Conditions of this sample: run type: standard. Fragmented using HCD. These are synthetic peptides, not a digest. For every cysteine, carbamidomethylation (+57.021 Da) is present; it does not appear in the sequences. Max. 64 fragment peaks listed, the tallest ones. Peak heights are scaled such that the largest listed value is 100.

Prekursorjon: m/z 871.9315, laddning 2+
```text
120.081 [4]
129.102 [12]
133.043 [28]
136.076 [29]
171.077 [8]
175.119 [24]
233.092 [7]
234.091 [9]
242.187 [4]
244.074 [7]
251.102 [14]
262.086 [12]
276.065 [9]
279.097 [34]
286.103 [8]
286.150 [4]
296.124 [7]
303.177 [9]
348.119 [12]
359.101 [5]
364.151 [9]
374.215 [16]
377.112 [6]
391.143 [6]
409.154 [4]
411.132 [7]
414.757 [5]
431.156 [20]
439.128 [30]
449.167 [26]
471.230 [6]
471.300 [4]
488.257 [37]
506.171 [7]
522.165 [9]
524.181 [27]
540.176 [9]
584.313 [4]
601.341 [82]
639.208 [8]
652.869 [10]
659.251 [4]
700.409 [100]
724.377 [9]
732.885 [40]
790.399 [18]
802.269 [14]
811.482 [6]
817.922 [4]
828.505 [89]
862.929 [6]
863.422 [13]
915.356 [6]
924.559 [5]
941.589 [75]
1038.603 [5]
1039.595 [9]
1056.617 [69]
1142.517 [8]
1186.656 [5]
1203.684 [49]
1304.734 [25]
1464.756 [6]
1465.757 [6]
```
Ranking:
  YDCTFDLKVLNAQR	0.99
Chemical formula: C76H119N21O24S | Explained intensity: 89% | Neutral mass: 1741.848 Da | Order taken from the database: none
Assignments:
```text
120.081 [4] imm(F)
129.102 [12] unassigned
133.043 [28] imm(C(cam))
136.076 [29] imm(Y)
171.077 [8] unassigned
175.119 [24] y1
233.092 [7] unassigned
234.091 [9] int CT-CO
242.187 [4] int LK
244.074 [7] int CT-H2O
251.102 [14] a2
262.086 [12] int CT
276.065 [9] int DC
279.097 [34] b2
286.103 [8] unassigned
286.150 [4] y2-NH3
296.124 [7] unassigned
303.177 [9] y2
348.119 [12] unassigned
359.101 [5] int DCT-H2O
364.151 [9] int TFD
374.215 [16] y3
377.112 [6] int DCT
391.143 [6] int CTF-H2O
409.154 [4] int CTF
411.132 [7] a3
414.757 [5] y7 2+
431.156 [20] unassigned
439.128 [30] b3
449.167 [26] unassigned
471.230 [6] y4-NH3
471.300 [4] y8 2+
488.257 [37] y4
506.171 [7] unassigned
522.165 [9] b4-H2O
524.181 [27] int DCTF
540.176 [9] b4
584.313 [4] y5-NH3
601.341 [82] y5
639.208 [8] unassigned
652.869 [10] y11 2+
659.251 [4] unassigned
700.409 [100] y6
724.377 [9] y12-NH3 2+
732.885 [40] y12 2+
790.399 [18] y13 2+
802.269 [14] b6
811.482 [6] y7-NH3
817.922 [4] unassigned
828.505 [89] y7
862.929 [6] precursor-H2O 2+
863.422 [13] precursor-NH3 2+
915.356 [6] b7
924.559 [5] y8-NH3
941.589 [75] y8
1038.603 [5] y9-H2O
1039.595 [9] y9-NH3
1056.617 [69] y9
1142.517 [8] b9
1186.656 [5] y10-NH3
1203.684 [49] y10
1304.734 [25] y11
1464.756 [6] y12
1465.757 [6] y12 iso1
```